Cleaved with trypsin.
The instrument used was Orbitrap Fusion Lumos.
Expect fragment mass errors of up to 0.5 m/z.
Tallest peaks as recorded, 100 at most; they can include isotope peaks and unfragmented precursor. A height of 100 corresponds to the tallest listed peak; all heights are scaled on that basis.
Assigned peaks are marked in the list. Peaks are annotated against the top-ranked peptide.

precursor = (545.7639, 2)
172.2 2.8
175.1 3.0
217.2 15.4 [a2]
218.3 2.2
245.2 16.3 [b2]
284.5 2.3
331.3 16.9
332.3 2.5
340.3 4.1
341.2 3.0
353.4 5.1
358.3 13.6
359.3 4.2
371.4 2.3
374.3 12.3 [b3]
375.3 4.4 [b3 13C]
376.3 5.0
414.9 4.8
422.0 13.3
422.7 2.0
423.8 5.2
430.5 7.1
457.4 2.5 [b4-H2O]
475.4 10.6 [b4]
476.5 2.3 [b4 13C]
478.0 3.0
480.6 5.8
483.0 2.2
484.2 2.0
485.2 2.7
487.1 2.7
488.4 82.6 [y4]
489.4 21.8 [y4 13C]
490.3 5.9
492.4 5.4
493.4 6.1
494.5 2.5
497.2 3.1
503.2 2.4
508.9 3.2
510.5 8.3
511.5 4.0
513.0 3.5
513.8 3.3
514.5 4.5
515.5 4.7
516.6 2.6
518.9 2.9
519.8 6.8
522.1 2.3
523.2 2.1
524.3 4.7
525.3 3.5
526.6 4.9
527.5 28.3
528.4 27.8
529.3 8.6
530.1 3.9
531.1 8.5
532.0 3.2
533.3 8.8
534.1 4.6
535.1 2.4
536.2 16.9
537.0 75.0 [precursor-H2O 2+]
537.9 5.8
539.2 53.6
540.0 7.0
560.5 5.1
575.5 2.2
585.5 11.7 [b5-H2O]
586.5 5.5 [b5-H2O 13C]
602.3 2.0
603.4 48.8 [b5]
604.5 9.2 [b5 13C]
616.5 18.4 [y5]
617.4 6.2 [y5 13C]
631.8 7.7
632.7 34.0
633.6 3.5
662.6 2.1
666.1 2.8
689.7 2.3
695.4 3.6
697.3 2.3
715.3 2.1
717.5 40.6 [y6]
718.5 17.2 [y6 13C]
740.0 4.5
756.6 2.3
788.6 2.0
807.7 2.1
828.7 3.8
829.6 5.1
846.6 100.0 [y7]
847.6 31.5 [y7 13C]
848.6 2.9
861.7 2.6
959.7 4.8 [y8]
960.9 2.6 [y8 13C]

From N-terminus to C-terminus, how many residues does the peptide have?
9 residues long.

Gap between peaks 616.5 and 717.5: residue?
The observed gap, 101.0, agrees with the residue mass of threonine (T), 101.0.

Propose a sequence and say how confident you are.
MIETQPTDR, probability 99%

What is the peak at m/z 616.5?
m/z 616.5 corresponds to y5, i.e. the last 5 residues (QPTDR), charge 1+.

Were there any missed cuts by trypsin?
It has none.

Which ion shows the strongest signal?
At m/z 846.6: y7, corresponding to the last 7 residues (ETQPTDR), charge 1+.

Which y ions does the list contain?
y4, y5, y6, y7 and y8.